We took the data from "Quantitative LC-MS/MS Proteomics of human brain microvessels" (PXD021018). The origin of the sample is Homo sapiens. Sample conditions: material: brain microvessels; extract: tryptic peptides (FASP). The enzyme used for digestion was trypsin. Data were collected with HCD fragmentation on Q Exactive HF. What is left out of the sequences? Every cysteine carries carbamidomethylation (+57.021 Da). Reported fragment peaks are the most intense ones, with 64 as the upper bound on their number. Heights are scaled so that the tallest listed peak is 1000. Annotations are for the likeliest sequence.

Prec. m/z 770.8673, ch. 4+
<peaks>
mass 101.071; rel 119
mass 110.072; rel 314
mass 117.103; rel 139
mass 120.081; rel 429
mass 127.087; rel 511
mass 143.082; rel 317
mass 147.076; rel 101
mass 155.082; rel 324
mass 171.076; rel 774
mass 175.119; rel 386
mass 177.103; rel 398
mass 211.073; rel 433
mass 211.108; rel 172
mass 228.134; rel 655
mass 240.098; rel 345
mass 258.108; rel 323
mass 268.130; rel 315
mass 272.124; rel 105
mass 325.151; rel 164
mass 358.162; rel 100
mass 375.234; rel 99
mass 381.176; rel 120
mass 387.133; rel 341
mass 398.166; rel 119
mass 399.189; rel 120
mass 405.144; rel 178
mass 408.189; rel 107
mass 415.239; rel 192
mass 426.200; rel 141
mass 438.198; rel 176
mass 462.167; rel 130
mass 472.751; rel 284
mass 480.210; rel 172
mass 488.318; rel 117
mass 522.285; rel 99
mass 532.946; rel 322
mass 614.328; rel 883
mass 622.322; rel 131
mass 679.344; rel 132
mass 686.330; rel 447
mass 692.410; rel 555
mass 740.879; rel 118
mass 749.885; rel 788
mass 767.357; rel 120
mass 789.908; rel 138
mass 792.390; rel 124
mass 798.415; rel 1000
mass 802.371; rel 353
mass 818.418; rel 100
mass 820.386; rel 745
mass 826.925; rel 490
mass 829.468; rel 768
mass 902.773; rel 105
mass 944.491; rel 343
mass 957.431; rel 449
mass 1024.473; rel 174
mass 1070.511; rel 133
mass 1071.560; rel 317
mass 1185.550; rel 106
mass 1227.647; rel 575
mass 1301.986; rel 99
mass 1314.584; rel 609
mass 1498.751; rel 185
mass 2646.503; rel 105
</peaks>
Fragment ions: 175.119 y1; 375.234 y3; 488.318 y4; 692.410 y6; 829.468 y7; 415.239 y7^2; 944.491 y8; 472.751 y8^2; 522.285 y9^2; 1227.647 y11; 614.328 y11^2; 1498.751 y14; 749.885 y14^2; 798.415 y15^2; 826.925 y16^2; 686.330 y20^3; 902.773 y27^3; 1024.473 b11; 740.879 y14-H2O^2; 818.418 y16-NH3^2; 177.103 a2; 127.087 internal GP-CO; 143.082 internal P[Oxidation]G-CO; 155.082 internal GP; 171.076 internal P[Oxidation]G; 211.108 internal PP[Oxidation]; 240.098 internal P[Oxidation]GS-H2O; 258.108 internal P[Oxidation]GS; 268.130 internal P[Oxidation]GP; 272.124 internal P[Oxidation]GT; 325.151 internal GPP[Oxidation]G; 381.176 internal P[Oxidation]GPP[Oxidation]; 399.189 internal DGLP[Oxidation]; 405.144 internal P[Oxidation]GSM[Oxidation]; 438.198 internal P[Oxidation]GPP[Oxidation]G; 462.167 internal P[Oxidation]GSM[Oxidation]G; 480.210 internal PP[Oxidation]GPD; 110.072 imm H; 120.081 imm F
Sequences that fit:
1. GFP[Oxidation]GPP[Oxidation]GPDGLP[Oxidation]GSM[Oxidation]GPP[Oxidation]GTPSVDHGFLVTR | 30%
2. something unlisted | 70%
Measured neutral mass: 3079.440 Da